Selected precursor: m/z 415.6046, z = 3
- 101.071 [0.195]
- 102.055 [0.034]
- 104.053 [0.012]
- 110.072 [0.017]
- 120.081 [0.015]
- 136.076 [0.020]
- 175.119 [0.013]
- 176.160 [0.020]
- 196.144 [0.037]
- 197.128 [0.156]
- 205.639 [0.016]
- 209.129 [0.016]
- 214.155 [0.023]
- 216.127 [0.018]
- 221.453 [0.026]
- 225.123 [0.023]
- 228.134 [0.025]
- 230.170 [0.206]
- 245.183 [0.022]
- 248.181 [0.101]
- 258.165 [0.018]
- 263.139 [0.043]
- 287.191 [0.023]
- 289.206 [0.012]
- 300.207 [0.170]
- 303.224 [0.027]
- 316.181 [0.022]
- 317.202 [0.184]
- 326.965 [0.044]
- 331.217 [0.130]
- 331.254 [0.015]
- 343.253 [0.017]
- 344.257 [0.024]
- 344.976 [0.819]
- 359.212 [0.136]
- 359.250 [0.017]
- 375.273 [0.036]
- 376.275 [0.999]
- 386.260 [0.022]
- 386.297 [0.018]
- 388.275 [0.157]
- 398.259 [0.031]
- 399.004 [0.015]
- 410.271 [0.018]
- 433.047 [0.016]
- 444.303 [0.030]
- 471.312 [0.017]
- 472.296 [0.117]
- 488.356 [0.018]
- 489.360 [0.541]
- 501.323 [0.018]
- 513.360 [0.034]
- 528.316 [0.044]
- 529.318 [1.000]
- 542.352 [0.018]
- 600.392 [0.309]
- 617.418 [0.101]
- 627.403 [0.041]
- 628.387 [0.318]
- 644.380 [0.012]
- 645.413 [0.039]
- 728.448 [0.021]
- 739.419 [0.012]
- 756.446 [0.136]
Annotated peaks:
376.28  y_1
489.36  y_2
245.18  y_2(2+)
617.42  y_3
359.21  b_1
472.30  b_2
529.32  b_3
628.39  b_4
756.45  b_5
359.25  y_1-NH3
600.39  y_3-NH3
739.42  b_5-NH3
331.22  a_1
444.30  a_2
501.32  a_3
728.45  a_5
228.13  internal VQ
101.07  imm(Q)
102.06  imm(E)
230.17  cleaved tag
Top hit: (tmt)-ELGVQIK(tmt)
ID confidence: 98%
PTMs: a TMT 6/10/11-plex tag on the N-terminus and a TMT 6/10/11-plex tag on K7
Elemental formula: C51[13C]8H103N11[15N]2O15
Calculated monoisotopic mass: 1243.7906 Da
Error: +1.1 ppm
Intensity explained: 64%
Precursor neutral mass: 1243.792 Da

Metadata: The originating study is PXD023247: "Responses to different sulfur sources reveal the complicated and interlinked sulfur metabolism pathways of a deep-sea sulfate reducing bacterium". The sample is from Oceanidesulfovibrio marinus. Sample details: run type: fraction series; strain: CS1; material: cells. Digestion was done with trypsin. Measured on Q Exactive Plus (HCD).